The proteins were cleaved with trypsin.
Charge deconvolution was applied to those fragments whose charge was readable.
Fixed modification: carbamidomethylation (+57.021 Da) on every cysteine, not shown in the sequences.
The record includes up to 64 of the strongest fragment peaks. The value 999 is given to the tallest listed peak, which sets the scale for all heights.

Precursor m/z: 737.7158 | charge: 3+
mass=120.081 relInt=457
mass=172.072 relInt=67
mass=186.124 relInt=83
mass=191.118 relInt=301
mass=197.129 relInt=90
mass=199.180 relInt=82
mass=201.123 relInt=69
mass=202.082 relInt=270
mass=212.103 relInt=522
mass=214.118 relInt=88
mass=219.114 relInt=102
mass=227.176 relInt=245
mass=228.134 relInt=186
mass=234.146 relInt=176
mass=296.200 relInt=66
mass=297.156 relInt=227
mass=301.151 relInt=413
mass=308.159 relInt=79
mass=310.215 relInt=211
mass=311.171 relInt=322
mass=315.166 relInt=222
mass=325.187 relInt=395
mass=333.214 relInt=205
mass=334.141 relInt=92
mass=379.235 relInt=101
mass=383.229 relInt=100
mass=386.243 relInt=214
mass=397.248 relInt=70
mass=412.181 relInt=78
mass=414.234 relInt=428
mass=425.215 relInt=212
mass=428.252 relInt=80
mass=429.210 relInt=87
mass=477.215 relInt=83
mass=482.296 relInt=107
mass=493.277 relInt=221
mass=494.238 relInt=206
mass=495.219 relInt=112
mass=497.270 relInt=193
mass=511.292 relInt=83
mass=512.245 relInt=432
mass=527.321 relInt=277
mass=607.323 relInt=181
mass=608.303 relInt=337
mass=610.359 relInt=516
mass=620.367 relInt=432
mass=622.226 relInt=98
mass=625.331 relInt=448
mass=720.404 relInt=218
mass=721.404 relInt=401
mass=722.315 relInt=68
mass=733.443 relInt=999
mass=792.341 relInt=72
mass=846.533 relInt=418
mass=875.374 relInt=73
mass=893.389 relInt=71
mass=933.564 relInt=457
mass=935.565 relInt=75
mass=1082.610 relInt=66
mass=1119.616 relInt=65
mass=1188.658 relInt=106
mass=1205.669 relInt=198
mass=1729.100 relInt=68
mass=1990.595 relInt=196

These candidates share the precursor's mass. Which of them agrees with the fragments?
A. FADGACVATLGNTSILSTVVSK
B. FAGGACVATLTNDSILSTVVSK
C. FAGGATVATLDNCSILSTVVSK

Answer: A
Matched b and y ion counts: 12 for A, 7 for B and 7 for C.

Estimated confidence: very high, 99%
Matched peaks:
Imm-F	120.081
a2	191.118
b2	219.114
y2	234.146
y3	333.214
b3	334.141
y6	620.367
b6	622.226
y7	733.443
b8	792.341
y8	846.533
b9-H2O	875.374
b9	893.389
y9	933.564
y12-NH3	1188.658
y12	1205.669